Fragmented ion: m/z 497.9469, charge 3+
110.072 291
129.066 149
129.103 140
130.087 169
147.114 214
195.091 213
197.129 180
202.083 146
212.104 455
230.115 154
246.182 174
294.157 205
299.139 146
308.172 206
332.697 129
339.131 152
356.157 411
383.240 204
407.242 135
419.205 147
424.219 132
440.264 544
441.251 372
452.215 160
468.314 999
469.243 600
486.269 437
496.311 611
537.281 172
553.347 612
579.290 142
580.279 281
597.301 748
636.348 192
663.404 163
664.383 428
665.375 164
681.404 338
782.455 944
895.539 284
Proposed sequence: PNSGLQITQLGHVK
Match probability: 99%
Chemical formula: C65H110N20O20
Calculated monoisotopic mass: 1490.8205 Da
Precursor error: -1.1 ppm
Matched intensity: 71%
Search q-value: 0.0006
Order not fixed by the main ion series: P1-N2
Peak identities: 147.114 (y1), 246.182 (y2), 383.240 (y3), 440.264 (y4), 553.347 (y5), 681.404 (y6), 782.455 (y7), 895.539 (y8), 212.104 (b2), 299.139 (b3), 356.157 (b4), 469.243 (b5), 597.301 (b6), 129.103 (y1-H2O), 130.087 (y1-NH3), 664.383 (y6-NH3), 332.697 (y6-NH3++), 339.131 (b4-NH3), 452.215 (b5-NH3), 579.290 (b6-H2O), 580.279 (b6-NH3), 441.251 (a5), 202.083 (int. NS), 230.115 (int. TQ), 294.157 (int. GHV), 308.172 (int. LGH), 407.242 (int. LGHV), 110.072 (Imm-H)

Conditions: Cleaved with trypsin. Fragmentation used: HCD.